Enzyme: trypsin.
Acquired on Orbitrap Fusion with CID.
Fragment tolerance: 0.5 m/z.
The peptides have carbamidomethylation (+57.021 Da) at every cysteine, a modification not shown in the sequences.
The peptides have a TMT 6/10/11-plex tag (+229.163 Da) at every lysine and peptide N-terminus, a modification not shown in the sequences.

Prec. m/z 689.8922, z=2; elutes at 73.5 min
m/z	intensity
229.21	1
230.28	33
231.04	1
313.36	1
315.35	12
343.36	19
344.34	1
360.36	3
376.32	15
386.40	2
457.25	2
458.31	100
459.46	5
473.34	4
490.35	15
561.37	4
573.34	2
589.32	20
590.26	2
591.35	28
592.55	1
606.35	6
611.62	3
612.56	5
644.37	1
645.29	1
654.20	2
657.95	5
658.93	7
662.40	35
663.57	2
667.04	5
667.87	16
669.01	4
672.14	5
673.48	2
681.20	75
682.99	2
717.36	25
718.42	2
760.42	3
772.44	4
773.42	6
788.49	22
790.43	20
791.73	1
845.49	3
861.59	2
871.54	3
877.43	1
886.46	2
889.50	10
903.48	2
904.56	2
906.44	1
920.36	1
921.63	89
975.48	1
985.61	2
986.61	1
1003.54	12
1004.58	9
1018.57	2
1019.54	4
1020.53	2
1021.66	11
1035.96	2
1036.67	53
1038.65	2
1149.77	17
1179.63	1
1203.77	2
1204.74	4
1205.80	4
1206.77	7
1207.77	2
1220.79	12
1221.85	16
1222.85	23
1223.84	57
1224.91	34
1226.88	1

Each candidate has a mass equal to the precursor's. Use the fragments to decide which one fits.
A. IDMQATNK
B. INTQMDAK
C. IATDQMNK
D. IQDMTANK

Option: A; peptide: IDMQATNK.

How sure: very high, 99%
Peak annotations: b(2) at 458.31, y(6) at 921.63, parent-H2O++ at 681.20, y(7) at 1036.67, y(4) at 662.40, y(3) at 591.35, b(4) at 717.36, b(5) at 788.49, b(3) at 589.32, y(5) at 790.43, b(1) at 343.36, y(2) at 490.35, y(1) at 376.32, a(1) at 315.35, b(7) at 1003.54, b(6) at 889.50, b(7) 13C at 1004.58, y(5)-NH3 at 773.42, b(2) 13C at 459.46, y(7)-NH3 at 1019.54, y(2)-NH3 at 473.34, a(3) at 561.37, y(5)-H2O at 772.44, a(5) at 760.42, b(6)-H2O at 871.54, y(6)-NH3 at 904.56, y(7)-H2O at 1018.57, y(4) 13C at 663.57, y(6)-H2O at 903.48, b(7)-H2O at 985.61, b(4) 13C at 718.42, b(3) 13C at 590.26, y(7)-NH3 13C at 1020.53